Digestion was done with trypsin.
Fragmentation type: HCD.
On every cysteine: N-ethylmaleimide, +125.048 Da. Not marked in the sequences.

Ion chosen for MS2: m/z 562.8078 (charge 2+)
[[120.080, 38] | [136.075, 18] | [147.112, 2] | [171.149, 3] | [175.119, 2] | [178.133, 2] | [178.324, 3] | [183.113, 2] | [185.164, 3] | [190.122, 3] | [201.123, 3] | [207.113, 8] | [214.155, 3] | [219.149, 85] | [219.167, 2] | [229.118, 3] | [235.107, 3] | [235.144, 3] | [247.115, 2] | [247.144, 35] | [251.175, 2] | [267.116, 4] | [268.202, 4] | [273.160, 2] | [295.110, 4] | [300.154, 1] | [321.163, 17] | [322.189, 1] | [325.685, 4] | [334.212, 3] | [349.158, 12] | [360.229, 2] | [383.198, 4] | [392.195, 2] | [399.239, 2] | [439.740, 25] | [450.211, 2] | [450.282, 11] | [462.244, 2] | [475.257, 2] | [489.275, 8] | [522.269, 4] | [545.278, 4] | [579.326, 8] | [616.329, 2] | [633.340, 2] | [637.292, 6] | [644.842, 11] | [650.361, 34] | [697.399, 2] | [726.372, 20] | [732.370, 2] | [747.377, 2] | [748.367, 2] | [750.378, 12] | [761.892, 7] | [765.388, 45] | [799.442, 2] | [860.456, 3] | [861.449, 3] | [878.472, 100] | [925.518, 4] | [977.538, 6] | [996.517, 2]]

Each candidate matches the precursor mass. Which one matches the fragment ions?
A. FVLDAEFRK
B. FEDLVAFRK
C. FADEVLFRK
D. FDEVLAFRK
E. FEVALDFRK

Candidate A, FVLDAEFRK.

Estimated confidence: 0.99
Explained peaks:
878.472,y7+
219.149,a2+
765.388,y6+
120.080,F immonium
247.144,b2+
650.361,y5+
439.740,y7++
450.282,y3+
579.326,y4+
489.275,y8++
977.538,y8+
325.685,y5++
383.198,y6++
861.449,y7-NH3+
229.118,internal LD
860.456,y7-H2O+
201.123,internal LD-CO
748.367,y6-NH3+
475.257,b4+
147.112,y1+
747.377,y6-H2O+
633.340,y5-NH3+
360.229,b3+
300.154,internal LDA